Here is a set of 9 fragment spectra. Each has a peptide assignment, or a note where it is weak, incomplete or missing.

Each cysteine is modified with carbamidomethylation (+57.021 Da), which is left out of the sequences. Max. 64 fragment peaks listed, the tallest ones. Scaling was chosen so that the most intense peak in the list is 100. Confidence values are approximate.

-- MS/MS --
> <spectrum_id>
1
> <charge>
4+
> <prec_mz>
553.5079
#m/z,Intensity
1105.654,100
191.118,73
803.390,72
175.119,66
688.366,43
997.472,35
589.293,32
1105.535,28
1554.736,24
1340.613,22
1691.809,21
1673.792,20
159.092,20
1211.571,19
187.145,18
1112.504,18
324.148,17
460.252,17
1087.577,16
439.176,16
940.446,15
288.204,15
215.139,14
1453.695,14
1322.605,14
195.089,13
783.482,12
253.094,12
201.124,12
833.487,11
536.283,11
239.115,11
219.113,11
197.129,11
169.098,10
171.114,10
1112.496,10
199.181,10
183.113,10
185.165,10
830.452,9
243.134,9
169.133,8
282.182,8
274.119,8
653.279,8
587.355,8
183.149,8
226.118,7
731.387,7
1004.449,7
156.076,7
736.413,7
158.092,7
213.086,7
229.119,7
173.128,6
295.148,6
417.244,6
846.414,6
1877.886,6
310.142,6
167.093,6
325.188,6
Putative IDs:
* AFDWHTIEVDGHDVEAVDR (0.99)
Monoisotopic mass: 2210.0029 Da
Stretches of unproven order: A1-F2, A16-D18
Interpreted peaks:
175.119,y1
460.252,y4
589.293,y5
295.148,y5++
688.366,y6
803.390,y7
940.446,y8
997.472,y9
1112.496,y10
1211.571,y11
1340.613,y12
1453.695,y13
1554.736,y14
1691.809,y15
846.414,y15++
1877.886,y16
219.113,b2
158.092,y1-NH3
1322.605,y12-H2O
1673.792,y15-H2O
191.118,a2
167.093,int GH-CO
171.114,int AV
187.145,int TI-CO
195.089,int GH
197.129,int TI-H2O
201.124,int EV-CO
215.139,int TI
229.119,int EV
239.115,int HT
243.134,int IE
253.094,int HD
324.148,int WH
439.176,int DWH
159.092,W immonium

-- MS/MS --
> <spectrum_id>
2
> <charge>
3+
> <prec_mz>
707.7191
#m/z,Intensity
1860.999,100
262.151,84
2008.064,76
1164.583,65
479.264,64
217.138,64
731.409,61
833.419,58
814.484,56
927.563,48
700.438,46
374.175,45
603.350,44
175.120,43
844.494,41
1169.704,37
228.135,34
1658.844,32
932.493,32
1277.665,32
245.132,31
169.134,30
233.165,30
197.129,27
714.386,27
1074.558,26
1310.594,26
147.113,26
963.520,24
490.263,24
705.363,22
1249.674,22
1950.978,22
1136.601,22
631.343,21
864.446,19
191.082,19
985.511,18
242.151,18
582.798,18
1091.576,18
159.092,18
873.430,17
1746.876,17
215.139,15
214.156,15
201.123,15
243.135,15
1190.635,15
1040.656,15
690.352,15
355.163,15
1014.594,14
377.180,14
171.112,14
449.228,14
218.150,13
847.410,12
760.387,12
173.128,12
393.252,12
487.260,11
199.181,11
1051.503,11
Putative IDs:
* IFGSRPGTYGAGLLQLIDSR (0.99)
Monoisotopic mass: 2120.1378 Da
Stretches of unproven order: G3-A11
Interpreted peaks:
175.120,y1
262.151,y2
377.180,y3
490.263,y4
603.350,y5
731.409,y6
844.494,y7
1014.594,y9
1860.999,y18
2008.064,y19
1164.583,b12
582.798,b12++
1277.665,b13
714.386,y6-NH3
233.165,a2
1249.674,a13
242.151,int AGL

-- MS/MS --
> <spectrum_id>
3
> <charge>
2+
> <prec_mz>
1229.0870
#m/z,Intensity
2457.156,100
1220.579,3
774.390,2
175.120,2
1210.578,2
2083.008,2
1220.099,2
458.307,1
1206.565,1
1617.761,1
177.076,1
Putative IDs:
* SGTEYVWFNNVETRPGQGYPR (0.60)
Interpreted peaks:
175.120,y1
774.390,y7
2083.008,y17
1617.761,y14-NH3
1220.099,parent-H2O++
1220.579,parent-NH3++
2457.156,parent

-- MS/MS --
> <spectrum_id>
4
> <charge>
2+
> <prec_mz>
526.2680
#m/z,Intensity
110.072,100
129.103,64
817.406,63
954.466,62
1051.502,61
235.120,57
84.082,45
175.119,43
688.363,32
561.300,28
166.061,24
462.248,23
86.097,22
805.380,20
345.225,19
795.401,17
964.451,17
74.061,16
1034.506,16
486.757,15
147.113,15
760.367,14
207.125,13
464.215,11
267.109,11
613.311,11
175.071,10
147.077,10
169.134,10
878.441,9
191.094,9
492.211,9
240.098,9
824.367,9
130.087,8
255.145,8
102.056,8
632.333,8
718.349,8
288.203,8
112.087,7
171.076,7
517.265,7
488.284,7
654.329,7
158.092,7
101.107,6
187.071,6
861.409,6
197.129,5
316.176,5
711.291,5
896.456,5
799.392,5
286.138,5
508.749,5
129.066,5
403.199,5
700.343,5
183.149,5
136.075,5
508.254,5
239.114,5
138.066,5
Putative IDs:
* KVIGDNM[Oxidation]MK (0.60)
* KVIGDNMM[Oxidation]K (0.30)
Interpreted peaks for the leading candidate:
147.113,y1
711.291,y6
824.367,y7
129.103,y1-H2O
130.087,y1-NH3
760.367,y7-CH4SO
101.107,a1
517.265,parent-H2O++
84.082,K-NH3 immonium
86.097,L/I immonium

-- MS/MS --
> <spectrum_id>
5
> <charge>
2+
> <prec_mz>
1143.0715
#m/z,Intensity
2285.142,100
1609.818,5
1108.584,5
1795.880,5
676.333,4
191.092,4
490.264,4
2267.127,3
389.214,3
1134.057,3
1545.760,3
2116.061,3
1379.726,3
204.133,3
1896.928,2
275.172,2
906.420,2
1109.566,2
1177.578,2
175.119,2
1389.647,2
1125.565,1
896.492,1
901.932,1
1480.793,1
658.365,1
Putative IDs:
* ALANLAADRPDSALTEGETGGAGK (0.90)
Monoisotopic mass: 2284.1295 Da
Stretches of unproven order: A1-L5, A6-D8, P10-D11, S12-L14, G17-E18, G23-K24
Interpreted peaks:
204.133,y2
275.172,y3
389.214,y5
490.264,y6
676.333,y8
906.420,y10
1177.578,y13
1389.647,y15
1545.760,y16
901.932,y19++
896.492,b9
1108.584,b11
1379.726,b14
1480.793,b15
1609.818,b16
1795.880,b18
1896.928,b19
1134.057,parent-H2O++
2285.142,parent

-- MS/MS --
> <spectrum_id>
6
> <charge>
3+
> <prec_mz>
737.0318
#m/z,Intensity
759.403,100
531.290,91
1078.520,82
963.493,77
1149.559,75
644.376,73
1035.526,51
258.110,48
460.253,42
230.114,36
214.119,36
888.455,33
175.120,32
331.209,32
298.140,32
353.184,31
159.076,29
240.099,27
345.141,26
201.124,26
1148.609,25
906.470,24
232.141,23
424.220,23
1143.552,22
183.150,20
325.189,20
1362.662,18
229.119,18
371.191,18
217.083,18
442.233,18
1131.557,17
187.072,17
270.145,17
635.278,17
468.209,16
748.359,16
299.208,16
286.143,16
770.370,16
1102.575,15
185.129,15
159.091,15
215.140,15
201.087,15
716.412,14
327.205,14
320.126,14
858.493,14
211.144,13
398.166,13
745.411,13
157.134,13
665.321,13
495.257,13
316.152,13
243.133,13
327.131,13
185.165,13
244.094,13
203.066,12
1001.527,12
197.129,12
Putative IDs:
* DSLSTMLVGGVADGFDLAEVGR (0.99)
Monoisotopic mass: 2208.0732 Da
Stretches of unproven order: D1-S2, S4-M6, G9-V11
Interpreted peaks:
175.120,y1
232.141,y2
331.209,y3
460.253,y4
531.290,y5
644.376,y6
759.403,y7
906.470,y8
963.493,y9
1078.520,y10
1149.559,y11
1362.662,y14
203.066,b2
316.152,b3
635.278,b6
748.359,b7
888.455,y8-H2O
298.140,b3-H2O
157.134,int LA-CO
159.076,int AD-CO
185.129,int LA
187.072,int AD
201.087,int AE
201.124,int SL
214.119,int VGG
229.119,int DL
244.094,int ADG
286.143,int VAD
320.126,int STM
327.205,int LVGG

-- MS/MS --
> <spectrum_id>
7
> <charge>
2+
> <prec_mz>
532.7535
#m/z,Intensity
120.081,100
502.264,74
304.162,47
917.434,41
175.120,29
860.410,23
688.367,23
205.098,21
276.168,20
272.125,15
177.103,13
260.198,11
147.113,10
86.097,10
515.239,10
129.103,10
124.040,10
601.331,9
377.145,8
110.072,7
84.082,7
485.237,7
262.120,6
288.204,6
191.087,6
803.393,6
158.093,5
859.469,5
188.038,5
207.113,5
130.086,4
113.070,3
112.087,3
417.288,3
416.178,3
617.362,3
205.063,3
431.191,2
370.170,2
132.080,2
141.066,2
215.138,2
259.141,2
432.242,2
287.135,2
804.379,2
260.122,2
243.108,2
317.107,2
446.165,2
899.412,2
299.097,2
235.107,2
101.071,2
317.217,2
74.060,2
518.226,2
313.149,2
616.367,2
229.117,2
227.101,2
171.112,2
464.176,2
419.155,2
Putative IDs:
* FGGDSVPETR (0.99)
Monoisotopic mass: 1063.4934 Da
Stretches of unproven order: P7-E8
Interpreted peaks:
175.120,y1
276.168,y2
502.264,y4
601.331,y5
688.367,y6
803.393,y7
860.410,y8
917.434,y9
205.098,b2
262.120,b3
377.145,b4
464.176,b5
158.093,y1-NH3
259.141,y2-NH3
485.237,y4-NH3
446.165,b5-H2O
177.103,a2
74.060,T immonium
112.087,R-NH3 immonium
120.081,F immonium

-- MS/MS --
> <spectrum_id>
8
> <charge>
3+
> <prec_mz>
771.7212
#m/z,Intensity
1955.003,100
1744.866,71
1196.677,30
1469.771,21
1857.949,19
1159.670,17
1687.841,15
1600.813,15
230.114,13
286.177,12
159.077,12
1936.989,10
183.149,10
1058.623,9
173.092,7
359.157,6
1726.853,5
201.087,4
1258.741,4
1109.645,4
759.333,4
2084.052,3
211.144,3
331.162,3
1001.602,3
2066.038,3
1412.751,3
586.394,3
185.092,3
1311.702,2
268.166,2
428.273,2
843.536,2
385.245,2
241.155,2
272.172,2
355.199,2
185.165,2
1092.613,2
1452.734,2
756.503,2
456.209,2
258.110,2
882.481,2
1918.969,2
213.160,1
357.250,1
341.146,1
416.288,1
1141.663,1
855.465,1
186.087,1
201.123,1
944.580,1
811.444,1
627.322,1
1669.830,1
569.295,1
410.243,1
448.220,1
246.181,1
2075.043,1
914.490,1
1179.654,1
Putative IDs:
* TGAEPIGSMGTDSPIAALSERPR (0.99)
Monoisotopic mass: 2312.1431 Da
Stretches of unproven order: T1-G2, P14-E20, P22-R23
Interpreted peaks:
272.172,y2
428.273,y3
1109.645,y10
1196.677,y11
1311.702,y12
1412.751,y13
1469.771,y14
1600.813,y15
1687.841,y16
1744.866,y17
1857.949,y18
1955.003,y19
2084.052,y20
159.077,b2
230.114,b3
359.157,b4
456.209,b5
569.295,b6
627.322,y5-NH3
811.444,y7-NH3
882.481,y8-NH3
1092.613,y10-NH3
1179.654,y11-NH3
1452.734,y14-NH3
1726.853,y17-H2O
1936.989,y19-H2O
2066.038,y20-H2O
341.146,b4-H2O
331.162,a4
173.092,int AE-CO
183.149,int PI-CO
185.092,int SP
201.087,int AE
201.123,int LS
211.144,int PI
258.110,int GAE
268.166,int PIG
355.199,int PIGS

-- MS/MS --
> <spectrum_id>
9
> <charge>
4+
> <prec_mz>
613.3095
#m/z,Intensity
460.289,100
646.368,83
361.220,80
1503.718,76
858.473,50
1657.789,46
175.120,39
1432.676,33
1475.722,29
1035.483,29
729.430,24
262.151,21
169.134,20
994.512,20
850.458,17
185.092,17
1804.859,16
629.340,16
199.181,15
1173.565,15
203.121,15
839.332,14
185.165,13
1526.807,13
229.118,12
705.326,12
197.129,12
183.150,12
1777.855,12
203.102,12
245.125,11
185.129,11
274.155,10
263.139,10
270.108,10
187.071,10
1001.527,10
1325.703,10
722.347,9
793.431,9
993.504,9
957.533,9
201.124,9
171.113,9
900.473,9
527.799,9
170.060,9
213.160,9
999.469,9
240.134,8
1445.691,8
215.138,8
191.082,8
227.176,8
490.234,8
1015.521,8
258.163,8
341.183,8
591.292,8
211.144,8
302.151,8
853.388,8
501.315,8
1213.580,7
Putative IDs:
* TTQPFHWHPSVGGAPGFWVVSR (0.99)
Monoisotopic mass: 2449.2080 Da
Stretches of unproven order: Q3-H8, P9-G13
Interpreted peaks:
175.120,y1
262.151,y2
361.220,y3
460.289,y4
646.368,y5
793.431,y6
850.458,y7
203.102,b2
1035.483,b8
1432.676,b13
1503.718,b14
1657.789,b16
1804.859,b17
245.125,y2-NH3
629.340,y5-NH3
1001.527,y9-NH3
185.092,b2-H2O
1475.722,a14
302.151,int PGF
341.183,int PSVG
705.326,int PFHWH

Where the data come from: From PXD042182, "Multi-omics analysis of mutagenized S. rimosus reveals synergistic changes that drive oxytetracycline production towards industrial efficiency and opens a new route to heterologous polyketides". The sample was sourced from Streptomyces rimosus subsp. rimosus. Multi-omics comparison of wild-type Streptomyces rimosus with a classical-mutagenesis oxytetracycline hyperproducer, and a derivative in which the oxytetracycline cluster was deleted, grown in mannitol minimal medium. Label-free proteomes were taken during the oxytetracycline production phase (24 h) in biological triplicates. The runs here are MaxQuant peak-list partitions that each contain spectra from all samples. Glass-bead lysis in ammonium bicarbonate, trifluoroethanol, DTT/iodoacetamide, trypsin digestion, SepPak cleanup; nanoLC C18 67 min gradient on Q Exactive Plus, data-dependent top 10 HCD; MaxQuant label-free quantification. Protein cleavage by trypsin. The software merged each recognised isotope cluster into one peak at charge 1.